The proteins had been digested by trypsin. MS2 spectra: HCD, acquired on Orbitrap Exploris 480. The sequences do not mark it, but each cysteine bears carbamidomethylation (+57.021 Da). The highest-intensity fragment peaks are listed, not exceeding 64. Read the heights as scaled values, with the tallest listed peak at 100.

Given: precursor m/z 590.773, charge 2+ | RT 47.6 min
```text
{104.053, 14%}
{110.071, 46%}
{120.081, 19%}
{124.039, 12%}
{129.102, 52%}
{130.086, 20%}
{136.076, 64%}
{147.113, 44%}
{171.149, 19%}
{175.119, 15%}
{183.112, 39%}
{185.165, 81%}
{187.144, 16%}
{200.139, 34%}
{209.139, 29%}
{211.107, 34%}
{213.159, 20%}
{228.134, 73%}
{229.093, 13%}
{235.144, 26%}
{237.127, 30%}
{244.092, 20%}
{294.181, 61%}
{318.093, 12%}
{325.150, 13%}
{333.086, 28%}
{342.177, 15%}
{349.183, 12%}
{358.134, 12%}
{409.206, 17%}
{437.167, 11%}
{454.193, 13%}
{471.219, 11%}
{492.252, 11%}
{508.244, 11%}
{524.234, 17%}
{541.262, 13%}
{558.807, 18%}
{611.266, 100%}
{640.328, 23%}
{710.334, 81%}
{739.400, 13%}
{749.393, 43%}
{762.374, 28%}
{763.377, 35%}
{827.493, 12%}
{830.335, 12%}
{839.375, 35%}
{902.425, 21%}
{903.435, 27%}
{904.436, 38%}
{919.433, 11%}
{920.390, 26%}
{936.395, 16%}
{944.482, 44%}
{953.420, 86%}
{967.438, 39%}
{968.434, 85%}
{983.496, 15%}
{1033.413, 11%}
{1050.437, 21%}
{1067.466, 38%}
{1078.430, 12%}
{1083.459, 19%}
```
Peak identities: 147.113 is y1 +K, 294.181 is y2 +F, 409.206 is y3 +D, 524.234 is y4 +D, 611.266 is y5 +S, 710.334 is y6 +V, 839.375 is y7 +E, 953.420 is y8 +N, 1067.466 is y9 +N, 228.134 is b2 +LN, 342.177 is b3 +N, 471.219 is b4 +E, 129.102 is y1-H2O, 130.086 is y1-NH3, 936.395 is y8-NH3, 1050.437 is y9-NH3, 211.107 is b2-NH3, 325.150 is b3-NH3, 454.193 is b4-NH3, 200.139 is a2, 318.093 is internal SDD, 358.134 is internal NNE, 120.081 is Imm-F
Suggested sequence: LNNEVSDDFK
Assignment confidence: 0.90
Modifications: none | Elemental formula: C50H77N13O20 | Theoretical neutral mass: 1179.5408 Da | Intensity explained: 44% | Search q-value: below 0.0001 | Observed mass: 1179.531 Da